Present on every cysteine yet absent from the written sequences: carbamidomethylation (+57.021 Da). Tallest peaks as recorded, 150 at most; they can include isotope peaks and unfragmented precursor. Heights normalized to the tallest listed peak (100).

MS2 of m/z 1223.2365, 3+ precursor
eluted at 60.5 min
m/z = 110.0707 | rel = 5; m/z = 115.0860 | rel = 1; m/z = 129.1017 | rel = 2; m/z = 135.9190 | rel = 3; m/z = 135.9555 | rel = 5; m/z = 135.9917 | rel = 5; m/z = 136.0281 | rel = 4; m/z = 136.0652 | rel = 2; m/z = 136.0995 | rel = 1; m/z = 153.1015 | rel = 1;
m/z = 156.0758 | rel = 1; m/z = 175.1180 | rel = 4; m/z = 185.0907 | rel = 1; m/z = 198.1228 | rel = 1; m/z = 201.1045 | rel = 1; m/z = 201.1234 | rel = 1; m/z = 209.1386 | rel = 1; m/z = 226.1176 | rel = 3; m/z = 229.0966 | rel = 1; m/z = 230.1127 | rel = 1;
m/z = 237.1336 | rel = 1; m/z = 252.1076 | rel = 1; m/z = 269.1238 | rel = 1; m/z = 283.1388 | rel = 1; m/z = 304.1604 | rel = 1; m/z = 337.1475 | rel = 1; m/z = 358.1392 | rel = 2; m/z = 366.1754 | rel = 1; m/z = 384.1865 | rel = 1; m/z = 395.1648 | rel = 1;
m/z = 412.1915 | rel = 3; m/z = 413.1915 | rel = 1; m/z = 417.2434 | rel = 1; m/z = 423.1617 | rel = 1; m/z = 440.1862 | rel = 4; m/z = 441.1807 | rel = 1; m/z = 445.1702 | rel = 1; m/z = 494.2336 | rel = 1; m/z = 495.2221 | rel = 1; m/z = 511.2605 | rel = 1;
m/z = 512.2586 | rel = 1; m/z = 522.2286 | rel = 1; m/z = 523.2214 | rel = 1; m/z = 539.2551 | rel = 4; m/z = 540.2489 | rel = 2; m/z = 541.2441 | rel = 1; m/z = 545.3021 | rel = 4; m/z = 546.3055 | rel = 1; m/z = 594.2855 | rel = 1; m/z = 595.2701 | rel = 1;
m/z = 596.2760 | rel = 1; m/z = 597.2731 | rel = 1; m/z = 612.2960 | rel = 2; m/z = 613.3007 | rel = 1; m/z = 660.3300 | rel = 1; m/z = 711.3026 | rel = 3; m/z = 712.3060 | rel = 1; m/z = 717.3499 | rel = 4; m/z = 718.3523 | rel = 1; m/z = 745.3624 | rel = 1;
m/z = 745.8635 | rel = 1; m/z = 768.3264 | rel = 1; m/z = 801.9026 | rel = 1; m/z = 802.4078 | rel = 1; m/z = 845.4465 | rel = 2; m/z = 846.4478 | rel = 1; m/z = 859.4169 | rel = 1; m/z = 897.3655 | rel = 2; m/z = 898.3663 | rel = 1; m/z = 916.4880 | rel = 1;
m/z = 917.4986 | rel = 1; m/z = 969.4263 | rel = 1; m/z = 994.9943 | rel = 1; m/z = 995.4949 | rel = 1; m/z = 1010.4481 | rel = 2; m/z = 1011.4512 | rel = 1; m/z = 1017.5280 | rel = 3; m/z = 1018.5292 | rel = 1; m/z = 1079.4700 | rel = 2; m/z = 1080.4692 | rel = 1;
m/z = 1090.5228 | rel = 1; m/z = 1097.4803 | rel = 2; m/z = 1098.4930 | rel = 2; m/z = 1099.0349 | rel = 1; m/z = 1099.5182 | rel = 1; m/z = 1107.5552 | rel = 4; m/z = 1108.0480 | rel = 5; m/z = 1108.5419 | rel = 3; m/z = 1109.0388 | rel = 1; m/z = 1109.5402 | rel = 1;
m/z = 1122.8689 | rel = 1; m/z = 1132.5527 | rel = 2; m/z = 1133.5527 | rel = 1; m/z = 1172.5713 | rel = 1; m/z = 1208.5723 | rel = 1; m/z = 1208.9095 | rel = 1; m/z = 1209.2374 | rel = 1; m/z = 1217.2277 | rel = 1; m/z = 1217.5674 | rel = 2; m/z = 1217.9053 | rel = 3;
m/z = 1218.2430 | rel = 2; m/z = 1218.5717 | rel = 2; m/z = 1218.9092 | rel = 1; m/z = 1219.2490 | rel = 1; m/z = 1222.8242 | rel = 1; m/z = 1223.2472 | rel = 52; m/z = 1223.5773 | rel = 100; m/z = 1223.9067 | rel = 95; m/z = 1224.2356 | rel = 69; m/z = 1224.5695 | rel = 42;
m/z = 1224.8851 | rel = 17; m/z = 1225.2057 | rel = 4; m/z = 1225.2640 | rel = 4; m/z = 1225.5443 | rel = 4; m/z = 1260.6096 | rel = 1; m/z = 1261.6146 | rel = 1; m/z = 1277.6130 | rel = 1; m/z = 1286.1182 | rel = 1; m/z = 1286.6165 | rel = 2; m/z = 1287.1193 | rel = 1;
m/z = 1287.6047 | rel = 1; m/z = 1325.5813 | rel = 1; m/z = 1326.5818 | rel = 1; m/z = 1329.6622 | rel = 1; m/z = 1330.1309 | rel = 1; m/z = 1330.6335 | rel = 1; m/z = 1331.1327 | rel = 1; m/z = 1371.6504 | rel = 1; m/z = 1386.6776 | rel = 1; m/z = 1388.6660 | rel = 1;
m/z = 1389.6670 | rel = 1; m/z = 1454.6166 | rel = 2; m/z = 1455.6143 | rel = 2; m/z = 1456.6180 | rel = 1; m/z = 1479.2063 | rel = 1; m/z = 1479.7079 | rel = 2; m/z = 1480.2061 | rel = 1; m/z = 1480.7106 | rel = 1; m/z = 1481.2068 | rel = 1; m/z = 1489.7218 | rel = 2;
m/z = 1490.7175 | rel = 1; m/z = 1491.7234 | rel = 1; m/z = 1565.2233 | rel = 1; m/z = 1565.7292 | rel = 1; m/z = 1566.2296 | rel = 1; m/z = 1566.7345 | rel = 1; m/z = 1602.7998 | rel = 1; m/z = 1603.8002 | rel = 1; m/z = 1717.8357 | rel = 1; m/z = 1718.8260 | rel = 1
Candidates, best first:
  TSNHVGN(+0.98)GEISPMEPQGTLDITQQDTAKGDQLER | secure, 99%
PTMs: deamidation on N7
Formula: C150H243N45O60S
Precursor mass error: -5.2 ppm
Matched intensity: 24%
Bond coverage: 26 of 33
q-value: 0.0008
From protein: AT-rich interactive domain-containing protein 2 (ARID2, Q68CP9)
Residues: 1381-1414
Measured neutral mass: 3666.688 Da
Residues the ladder does not order: T1-H4, P12-M13, P15-Q16, G17-L19
Ion assignments:
- y20++ isotope, 1108.0480
- imm. H, 110.0707
- b4, 440.1862
- y4, 545.3021
- b5, 539.2551
- y20++, 1107.5552
- y6, 717.3499
- y1, 175.1180
- b7, 711.3026
- a4, 412.1915
- parent-NH3+++ isotope, 1217.9053
- y9, 1017.5280
- y20++ 2nd isotope, 1108.5419
- PQ internal, 226.1176
- b14, 1454.6166
- parent-NH3+++, 1217.5674
- b11, 1097.4803
- parent-NH3+++ 2nd isotope, 1218.2430
- b10, 1010.4481
- b9, 897.3655
- PQGTLD internal, 612.2960
- y23++ isotope, 1286.6165
- y13, 1489.7218
- y27++ isotope, 1479.7079
- parent-NH3+++ 3rd isotope, 1218.5717
- b14 isotope, 1455.6143
- y10, 1132.5527
- y7, 845.4465
- b11 isotope, 1098.4930
- b11-H2O, 1079.4700
- PME internal, 358.1392
- y9 isotope, 1018.5292
- a5, 511.2605
- y29++ isotope, 1565.7292
- b6, 596.2760
- y27++ 2nd isotope, 1480.2061
- y23++ 2nd isotope, 1287.1193
- y8, 916.4880
- y13 isotope, 1490.7175
- y23++, 1286.1182
- y6 isotope, 718.3523
- y27++, 1479.2063
- y11, 1260.6096
- b7 isotope, 712.3060
- y29++ 2nd isotope, 1566.2296
- PQG internal, 283.1388
- b10 isotope, 1011.4512
- y4 isotope, 546.3055
- b9 isotope, 898.3663
- y14++, 801.9026
- y20++ 3rd isotope, 1109.0388
- b11-H2O isotope, 1080.4692
- y12, 1388.6660
- parent-H2O+++, 1217.2277
- y29++, 1565.2233
- b14 2nd isotope, 1456.6180
- y13++, 745.3624
- y10 isotope, 1133.5527
- y27++ 3rd isotope, 1480.7106
- y14++ isotope, 802.4078
- y29++ 3rd isotope, 1566.7345
- PQGT internal, 384.1865
- y11 isotope, 1261.6146
- a4 isotope, 413.1915
- PQGTLD internal isotope, 613.3007
- y7 isotope, 846.4478
- y15, 1717.8357
- y13++ isotope, 745.8635
- y14, 1602.7998
- b13 isotope, 1326.5818
- b8, 768.3264
- y2, 304.1604
- PQ-CO internal, 198.1228
- y18++ isotope, 995.4949
- y20-NH3++, 1099.0349
- b5-NH3, 522.2286
- HV internal, 237.1336
- b13, 1325.5813
- y14 isotope, 1603.8002
- NH internal, 252.1076
- y18++, 994.9943
- y12 isotope, 1389.6670
- SPME internal, 445.1702
- y5, 660.3300
- b4-NH3, 423.1617
- y13 2nd isotope, 1491.7234
- y15 isotope, 1718.8260
- y3, 417.2434
- y8 isotope, 917.4986
- HV-CO internal, 209.1386
- y23-NH3++, 1277.6130
- SP internal, 185.0907
- IS internal, 201.1234
- TQ internal, 230.1127
- y12-NH3, 1371.6504
- y15++, 859.4169

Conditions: Sample source (organism): Homo sapiens. Conditions of this sample: strain: Expi293F; material: purified recombinant PBAF complex bound to acetylated nucleosome; treatment: DSS cross-linking with ADP-BeF3. Proteolysis: trypsin. The peptide ions were fragmented by HCD; the mass spectrometer was Q Exactive.